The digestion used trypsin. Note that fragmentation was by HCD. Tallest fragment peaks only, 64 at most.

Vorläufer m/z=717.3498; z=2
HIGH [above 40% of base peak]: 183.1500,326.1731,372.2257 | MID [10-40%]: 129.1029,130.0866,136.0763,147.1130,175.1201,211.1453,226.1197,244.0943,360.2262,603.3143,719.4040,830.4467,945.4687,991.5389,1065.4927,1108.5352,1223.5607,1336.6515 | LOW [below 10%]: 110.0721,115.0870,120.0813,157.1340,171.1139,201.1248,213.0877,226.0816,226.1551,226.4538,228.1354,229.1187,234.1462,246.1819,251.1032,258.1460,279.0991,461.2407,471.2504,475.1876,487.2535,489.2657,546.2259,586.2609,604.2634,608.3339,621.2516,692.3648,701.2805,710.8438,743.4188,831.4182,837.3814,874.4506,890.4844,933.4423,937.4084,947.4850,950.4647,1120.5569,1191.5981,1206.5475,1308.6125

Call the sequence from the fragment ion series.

The precursor m/z of 717.3498 at charge 2+ translates to a neutral mass of 1432.685 Da.

Take water plus a proton (19.018) as the start and read the y series from the C-terminus:
y1 147.1130: +128.0952 = K
y2 246.1819: +99.0689 = V
y3 360.2262: +114.0443 = N
y4 489.2657: +129.0395 = E
y5 603.3143: +114.0486 = N
y7 830.4467: +227.1324 = a mass that would fit A + R, or L/I + N, or Q + V
y8 945.4687: +115.0220 = D
y9 1108.5352: +163.0665 = Y
y10 1223.5607: +115.0255 = D
y11 1336.6515: +113.0908 = L/I
From the last y ion to the intact peptide (MH+): 97.04 = P

b series, reading in from the N-terminus, initial value a proton (1.007):
b2 211.1453: +210.1380 = a mass that would fit L/I + P
b3 326.1731: +115.0278 = D
b5 604.2634: +278.0903 = a mass that would fit D + Y, or F + M, or M + M(+15.99)

From these steps alone: PLDYD[227.1324 Da]NENVK. I and L are not distinguished.

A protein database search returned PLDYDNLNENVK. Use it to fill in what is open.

Gap 227.1324 -> NL (227.127)
Peptide mass: 1432.683 Da (calculated).

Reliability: 99%
Marked peaks:
a2	183.15
b3	326.17
y1-H2O	129.10
y10	1223.56
y1	147.11
b2	211.15
imm Y	136.08
y8	945.47
y5	603.31
y1-NH3	130.09
y9	1108.54
y11	1336.65
y7	830.45
y3	360.23
internal-NE	244.09
y4	489.27
b5	604.26
y2	246.18
internal-LD	229.12
y10-NH3	1206.55
internal-DY	279.10
internal-DY-CO	251.10
internal-NE-H2O	226.08
b5-H2O	586.26
internal-NL	228.14
b6-NH3	701.28
internal-LD-CO	201.12